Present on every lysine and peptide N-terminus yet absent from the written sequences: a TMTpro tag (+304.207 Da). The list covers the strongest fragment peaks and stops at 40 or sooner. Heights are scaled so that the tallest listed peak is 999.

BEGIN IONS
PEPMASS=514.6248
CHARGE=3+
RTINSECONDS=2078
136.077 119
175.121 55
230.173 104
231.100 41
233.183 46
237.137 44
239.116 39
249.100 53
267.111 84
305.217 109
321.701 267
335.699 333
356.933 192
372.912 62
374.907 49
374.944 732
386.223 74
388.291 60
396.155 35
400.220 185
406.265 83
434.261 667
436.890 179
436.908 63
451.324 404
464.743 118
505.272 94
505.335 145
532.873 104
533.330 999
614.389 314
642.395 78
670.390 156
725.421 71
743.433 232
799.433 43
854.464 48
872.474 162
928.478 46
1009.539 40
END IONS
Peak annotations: 451.324 -> y1, 614.389 -> y2, 743.433 -> y3, 872.474 -> y4, 1009.539 -> y5, 505.272 -> y5^2+, 434.261 -> b1, 533.330 -> b2, 670.390 -> b3, 335.699 -> b3^2+, 799.433 -> b4, 400.220 -> b4^2+, 928.478 -> b5, 464.743 -> b5^2+, 725.421 -> y3-18, 854.464 -> y4-18, 406.265 -> a1, 505.335 -> a2, 642.395 -> a3, 237.137 -> internal VH, 239.116 -> internal HE-28, 249.100 -> internal HE-18, 267.111 -> internal HE, 396.155 -> internal HEE, 136.077 -> Imm-Y, 305.217 -> whole tag
Proposed peptide: EVHEEYK
Estimated confidence: high, 99%
Could also be: none
Molecular formula: C57[13C]14H110N12[15N]4O21 | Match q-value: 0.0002 | Source protein: RNA-binding protein Ro60 (RO60, O08848) | Protein positions: 208-214 | Protein's organism: Mus musculus | Observed mass: 1540.853 Da | Order not fixed by the main ion series: none

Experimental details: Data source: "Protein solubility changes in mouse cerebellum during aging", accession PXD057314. Biological source: Mus musculus. Conditions of this sample: run type: fraction series; material: cerebellum; fraction: 42. Cleavage enzyme: trypsin. MS instrument: Orbitrap Exploris 480 | fragmentation: HCD.